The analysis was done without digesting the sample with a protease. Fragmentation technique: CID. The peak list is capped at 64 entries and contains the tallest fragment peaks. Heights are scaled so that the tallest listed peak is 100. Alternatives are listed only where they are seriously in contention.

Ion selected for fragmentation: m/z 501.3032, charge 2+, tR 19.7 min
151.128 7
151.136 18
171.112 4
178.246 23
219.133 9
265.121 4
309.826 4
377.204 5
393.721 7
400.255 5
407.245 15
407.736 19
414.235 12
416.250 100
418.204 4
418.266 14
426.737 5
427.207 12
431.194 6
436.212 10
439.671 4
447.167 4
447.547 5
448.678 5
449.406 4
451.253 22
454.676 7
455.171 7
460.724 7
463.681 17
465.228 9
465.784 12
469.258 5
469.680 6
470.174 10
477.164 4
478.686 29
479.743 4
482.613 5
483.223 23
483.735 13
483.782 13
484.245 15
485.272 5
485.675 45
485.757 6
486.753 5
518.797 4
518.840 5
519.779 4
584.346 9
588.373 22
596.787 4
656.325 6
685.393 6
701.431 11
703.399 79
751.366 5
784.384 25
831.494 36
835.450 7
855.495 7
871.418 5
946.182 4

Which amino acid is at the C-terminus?
The residue is lysine (K).

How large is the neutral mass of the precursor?
Applying (m/z − 1.00728) × 2 yields 1000.592 Da.

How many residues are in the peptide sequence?
Peptide length = 10 residues.

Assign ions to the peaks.
418.27 -> y4, 588.37 -> y6, 703.40 -> y7, 831.49 -> y8, 416.25 -> y8++, 465.78 -> y9++, 171.11 -> b2, 414.24 -> b4, 485.27 -> b5, 584.35 -> b6, 855.50 -> b9, 400.26 -> y4-H2O, 685.39 -> y7-H2O, 407.25 -> y8-H2O++, 407.74 -> y8-NH3++

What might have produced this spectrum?
AVKDAVGTLK, probability 99%

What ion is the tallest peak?
Ion y8++ is the peak at m/z 416.250: the last 8 residues (KDAVGTLK), charge 2+.

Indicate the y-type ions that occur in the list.
y4, y6, y7, y8 and y9.